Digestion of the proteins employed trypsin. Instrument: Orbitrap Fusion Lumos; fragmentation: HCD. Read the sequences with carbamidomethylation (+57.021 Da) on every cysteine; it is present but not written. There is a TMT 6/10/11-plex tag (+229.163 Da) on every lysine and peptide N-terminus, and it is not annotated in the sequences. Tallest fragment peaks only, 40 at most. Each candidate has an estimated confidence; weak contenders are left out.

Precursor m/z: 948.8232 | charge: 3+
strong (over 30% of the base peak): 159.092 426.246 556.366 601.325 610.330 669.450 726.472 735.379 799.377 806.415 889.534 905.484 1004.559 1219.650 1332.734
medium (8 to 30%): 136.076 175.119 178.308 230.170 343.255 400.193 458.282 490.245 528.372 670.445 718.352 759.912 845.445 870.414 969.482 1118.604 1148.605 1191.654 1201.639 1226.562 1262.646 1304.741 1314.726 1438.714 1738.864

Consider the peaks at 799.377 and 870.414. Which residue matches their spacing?
The residue matching the gap of 71.037 is alanine (A), residue mass 71.037.

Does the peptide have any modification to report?
Yes. Modification(s): oxidation on M24.

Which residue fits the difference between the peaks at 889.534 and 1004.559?
The two peaks differ by 115.025; this matches aspartate (D), residue mass 115.027.

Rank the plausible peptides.
1. IGGVIGYDNTLWNGSVVAPPDAPM(ox)R [0.99]

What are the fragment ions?
y1 = 175.119; y4 = 490.245; y7 = 799.377; y7^2 = 400.193; y8 = 870.414; y9 = 969.482; b1 = 343.255; b4 = 556.366; b5 = 669.450; b6 = 726.472; b7 = 889.534; b8 = 1004.559; b9 = 1118.604; b10 = 1219.650; b11 = 1332.734; y4-CH4SO = 426.246; y7-CH4SO = 735.379; y8-CH4SO = 806.415; y9-CH4SO = 905.484; y12-CH4SO = 1148.605; y13-CH4SO = 1262.646; b10-H2O = 1201.639; b11-H2O = 1314.726; a4 = 528.372; a10 = 1191.654; a11 = 1304.741; imm. Y = 136.076; imm. W = 159.092; intact tag = 230.170

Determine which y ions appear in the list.
y1, y4, y7, y8 and y9.